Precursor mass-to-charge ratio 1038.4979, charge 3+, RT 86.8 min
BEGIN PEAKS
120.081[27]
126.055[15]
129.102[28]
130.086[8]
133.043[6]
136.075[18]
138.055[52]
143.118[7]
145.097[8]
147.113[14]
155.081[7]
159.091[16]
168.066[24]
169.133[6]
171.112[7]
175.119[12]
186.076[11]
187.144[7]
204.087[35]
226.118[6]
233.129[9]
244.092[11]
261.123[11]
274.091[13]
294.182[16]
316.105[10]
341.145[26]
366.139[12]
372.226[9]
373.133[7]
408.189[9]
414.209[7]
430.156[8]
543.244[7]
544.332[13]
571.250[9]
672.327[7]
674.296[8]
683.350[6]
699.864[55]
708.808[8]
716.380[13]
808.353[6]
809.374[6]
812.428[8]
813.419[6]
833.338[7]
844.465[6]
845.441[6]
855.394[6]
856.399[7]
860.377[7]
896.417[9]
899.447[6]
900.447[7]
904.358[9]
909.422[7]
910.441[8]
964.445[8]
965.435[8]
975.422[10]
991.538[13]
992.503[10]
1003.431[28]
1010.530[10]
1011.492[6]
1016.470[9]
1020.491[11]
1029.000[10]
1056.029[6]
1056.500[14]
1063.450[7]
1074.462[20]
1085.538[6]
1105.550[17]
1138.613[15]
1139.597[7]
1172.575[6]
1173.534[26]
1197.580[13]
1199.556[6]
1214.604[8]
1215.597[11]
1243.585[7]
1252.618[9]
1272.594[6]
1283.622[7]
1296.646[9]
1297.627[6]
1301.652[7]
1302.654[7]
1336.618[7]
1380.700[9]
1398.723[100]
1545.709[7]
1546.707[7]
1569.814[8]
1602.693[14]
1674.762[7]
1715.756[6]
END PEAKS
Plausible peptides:
1) C(pyrocam)KGLEM(ox)DAVAVNEEGIPYFFKGDHLFK - 70%
Precursor neutral mass: 3112.472 Da
Identified fragments: 147.113 y1 | 294.182 y2 | 544.332 y4 | 716.380 y6 | 844.465 y7 | 991.538 y8 | 1138.613 y9 | 1301.652 y10 | 1398.723 y11 | 699.864 y11^2+ | 1056.029 y18^2+ | 1105.550 y19^2+ | 1336.618 y23^2+ | 571.250 b5 | 904.358 b8 | 1003.431 b9 | 1074.462 b10 | 1173.534 b11 | 708.808 b13^2+ | 1602.693 b15 | 1715.756 b16 | 1199.556 b21^2+ | 129.102 y1-18 | 130.086 y1-17 | 1380.700 y11-18 | 1011.492 y17-18^2+ | 373.133 internal NEE | 408.189 internal PYF | 430.156 internal NEEG | 120.081 imm F | 136.075 imm Y | 1302.654 y10 iso1

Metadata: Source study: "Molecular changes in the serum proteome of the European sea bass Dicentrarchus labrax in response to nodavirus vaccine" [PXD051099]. Species: Dicentrarchus labrax. Serum proteins run briefly into SDS-PAGE, excised as a single band, trypsin digested; peptides separated by reverse-phase nanoLC (Vanquish Neo) and analysed label-free on an Orbitrap Exploris 480. Sample conditions: material: blood serum. Cleaved with trypsin. The instrument in this experiment was Orbitrap Exploris 480.